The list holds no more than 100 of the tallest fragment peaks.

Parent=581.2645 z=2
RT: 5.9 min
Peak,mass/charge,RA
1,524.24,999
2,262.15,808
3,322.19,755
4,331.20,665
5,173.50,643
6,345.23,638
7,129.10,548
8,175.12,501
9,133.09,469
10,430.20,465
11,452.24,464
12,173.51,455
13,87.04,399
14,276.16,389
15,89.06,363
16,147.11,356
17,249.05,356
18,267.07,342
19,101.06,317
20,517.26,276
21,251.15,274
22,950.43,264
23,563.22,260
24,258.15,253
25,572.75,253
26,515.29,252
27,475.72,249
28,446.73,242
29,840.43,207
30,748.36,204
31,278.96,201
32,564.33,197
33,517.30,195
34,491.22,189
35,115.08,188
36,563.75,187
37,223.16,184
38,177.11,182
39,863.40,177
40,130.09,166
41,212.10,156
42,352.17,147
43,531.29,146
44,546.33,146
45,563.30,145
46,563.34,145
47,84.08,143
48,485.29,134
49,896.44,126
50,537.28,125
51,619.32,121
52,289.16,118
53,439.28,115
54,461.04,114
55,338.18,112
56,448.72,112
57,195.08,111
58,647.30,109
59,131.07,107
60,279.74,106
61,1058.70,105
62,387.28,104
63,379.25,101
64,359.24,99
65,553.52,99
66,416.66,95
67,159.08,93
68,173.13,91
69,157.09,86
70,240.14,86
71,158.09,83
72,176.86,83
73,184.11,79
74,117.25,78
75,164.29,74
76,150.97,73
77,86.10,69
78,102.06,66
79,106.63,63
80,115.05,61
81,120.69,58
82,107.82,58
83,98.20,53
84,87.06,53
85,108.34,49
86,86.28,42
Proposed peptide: NPSDEKNDSR
Assignment confidence: high
Mods: none; Theoretical neutral mass: 1160.5058 Da; Precursor mass error: +7.4 ppm; Backbone bonds with an ion: 8 of 9; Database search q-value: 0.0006
Peak identities: 84.08 imm(K-NH3); 87.06 a1; 102.06 imm(E); 158.09 y1-NH3; 175.12 y1; 184.11 a2; 195.08 b2-NH3; 212.10 b2; 262.15 y2; 475.72 y8^2; 491.22 y4; 524.24 y9^2; 572.75 precursor-NH3^2; 619.32 y5; 748.36 y6; 863.40 y7; 950.43 y8

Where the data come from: Sample: Saccharomyces cerevisiae. Experimental condition: method: nano C18 LC, Orbitrap Fusion DDA, label-free. enzyme=trypsin. Fragmentation method: HCD.